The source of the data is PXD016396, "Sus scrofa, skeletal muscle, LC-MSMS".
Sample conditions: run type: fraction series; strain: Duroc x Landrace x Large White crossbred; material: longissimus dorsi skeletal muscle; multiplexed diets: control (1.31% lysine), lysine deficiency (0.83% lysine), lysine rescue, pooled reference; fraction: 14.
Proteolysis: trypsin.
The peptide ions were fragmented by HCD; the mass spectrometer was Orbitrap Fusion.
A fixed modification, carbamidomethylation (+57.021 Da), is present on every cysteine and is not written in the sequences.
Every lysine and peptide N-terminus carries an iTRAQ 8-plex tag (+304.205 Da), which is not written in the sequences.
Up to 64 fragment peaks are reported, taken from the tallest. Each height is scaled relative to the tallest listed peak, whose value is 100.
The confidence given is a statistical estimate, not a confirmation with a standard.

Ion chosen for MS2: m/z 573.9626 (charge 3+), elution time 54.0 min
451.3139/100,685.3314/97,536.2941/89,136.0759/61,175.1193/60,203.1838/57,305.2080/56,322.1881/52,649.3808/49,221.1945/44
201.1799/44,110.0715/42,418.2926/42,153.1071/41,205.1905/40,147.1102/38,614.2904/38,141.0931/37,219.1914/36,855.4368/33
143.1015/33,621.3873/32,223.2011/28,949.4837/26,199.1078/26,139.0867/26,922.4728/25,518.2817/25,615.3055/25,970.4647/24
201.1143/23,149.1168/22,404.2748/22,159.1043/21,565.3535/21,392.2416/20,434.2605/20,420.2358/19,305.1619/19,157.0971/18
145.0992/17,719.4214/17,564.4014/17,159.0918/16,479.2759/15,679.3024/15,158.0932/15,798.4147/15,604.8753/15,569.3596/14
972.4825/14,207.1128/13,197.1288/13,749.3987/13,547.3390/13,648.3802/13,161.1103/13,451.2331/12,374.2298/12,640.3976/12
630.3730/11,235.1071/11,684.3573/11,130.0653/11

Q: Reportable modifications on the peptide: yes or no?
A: No reportable modification.

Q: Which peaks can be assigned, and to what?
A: imm. Y = 136.0759, y1-NH3 = 158.0932, y1 = 175.1193, y2-NH3 = 305.1619, y2 = 322.1881, b1 = 392.2416, y3 = 451.2331, b2 = 479.2759, b3-H2O = 518.2817, b3 = 536.2941, y4 = 614.2904, a4 = 621.3873, b4 = 649.3808, y5 = 685.3314, y6 = 798.4147, y7 = 855.4368, b7 = 922.4728, y8 = 970.4647

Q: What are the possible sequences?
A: SSGLTDGIAYEFR, probability 0.99

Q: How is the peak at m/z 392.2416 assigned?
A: m/z 392.2416 = b1; the first residue (S), charge 1+.

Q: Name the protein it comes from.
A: Titin (A0A480SN35), residues 16095 to 16107; number of other genes with the same peptide: 19.

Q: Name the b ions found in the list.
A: b1, b2, b3, b4 and b7.